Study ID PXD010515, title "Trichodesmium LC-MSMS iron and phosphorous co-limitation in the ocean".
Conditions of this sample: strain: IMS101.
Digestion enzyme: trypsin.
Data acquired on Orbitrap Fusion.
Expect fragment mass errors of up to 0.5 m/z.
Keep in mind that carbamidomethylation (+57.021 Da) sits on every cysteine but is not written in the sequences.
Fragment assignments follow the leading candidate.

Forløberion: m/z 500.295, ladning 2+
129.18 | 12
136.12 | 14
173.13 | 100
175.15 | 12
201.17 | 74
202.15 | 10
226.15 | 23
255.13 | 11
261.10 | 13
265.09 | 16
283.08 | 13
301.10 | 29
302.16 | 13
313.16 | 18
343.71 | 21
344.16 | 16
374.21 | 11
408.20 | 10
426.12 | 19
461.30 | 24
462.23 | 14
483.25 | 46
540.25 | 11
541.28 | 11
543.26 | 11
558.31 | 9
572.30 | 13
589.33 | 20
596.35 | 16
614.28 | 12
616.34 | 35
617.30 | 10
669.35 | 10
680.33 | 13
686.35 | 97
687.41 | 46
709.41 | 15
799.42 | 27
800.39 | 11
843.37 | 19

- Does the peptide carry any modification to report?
  Negative.

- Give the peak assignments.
  261.10 [y2 +NK], 374.21 [y3 +L], 461.30 [y4 +S], 589.33 [y5 +Q], 686.35 [y6 +P], 343.71 [y6^2], 799.42 [y7 +L], 201.17 [b2 +SL], 129.18 [y1-18], 572.30 [y5-17], 669.35 [y6-17], 173.13 [a2], 687.41 [y6+i], 800.39 [y7+i]

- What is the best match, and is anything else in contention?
  SLLPQSLNK (confident)

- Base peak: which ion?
  m/z: 173.13 | Ion: a2 | Description: the first 2 residues (SL), charge 1+, minus CO

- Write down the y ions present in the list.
  y2, y3, y4, y5, y6 and y7.

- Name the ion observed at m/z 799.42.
  Identity of m/z 799.42: y7 - the last 7 residues (LPQSLNK), charge 1+.